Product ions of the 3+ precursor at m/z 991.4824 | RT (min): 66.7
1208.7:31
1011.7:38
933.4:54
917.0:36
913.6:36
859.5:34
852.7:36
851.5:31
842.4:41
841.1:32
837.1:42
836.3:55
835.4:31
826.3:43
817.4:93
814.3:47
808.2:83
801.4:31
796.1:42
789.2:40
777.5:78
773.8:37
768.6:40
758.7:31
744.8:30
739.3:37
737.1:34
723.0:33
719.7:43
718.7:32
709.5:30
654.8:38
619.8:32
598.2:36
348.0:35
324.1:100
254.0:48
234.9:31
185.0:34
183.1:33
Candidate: SSPLPSYYSPATTTTTASLIGVHGSGDPHA
How sure: toss-up
Competing matches: nothing close
Explained peaks:
324.1: y3
933.4: y10
1011.7: b20-H2O++

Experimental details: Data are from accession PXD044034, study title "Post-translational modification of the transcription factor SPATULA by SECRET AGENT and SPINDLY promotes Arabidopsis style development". The sample was obtained from Arabidopsis thaliana. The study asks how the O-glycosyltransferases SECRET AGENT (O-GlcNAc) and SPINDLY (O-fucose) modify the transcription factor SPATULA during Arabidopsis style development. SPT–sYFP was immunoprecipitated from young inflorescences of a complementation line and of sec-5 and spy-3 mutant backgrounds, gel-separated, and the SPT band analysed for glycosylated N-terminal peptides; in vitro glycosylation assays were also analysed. GFP-Trap immunoprecipitation of SPT–sYFP from inflorescence buds, SDS-PAGE, in-gel trypsin digestion; nanoLC-MS/MS on C18 (HSS T3) with Orbitrap Eclipse/Fusion, positive mode, DDA with HCD MS2 in ion trap. Recorded for this sample: material: inflorescence. The peptides come from proteins digested with trypsin. Fragmentation type: HCD. Fragments were measured at unit resolution, so match them within 0.5 m/z.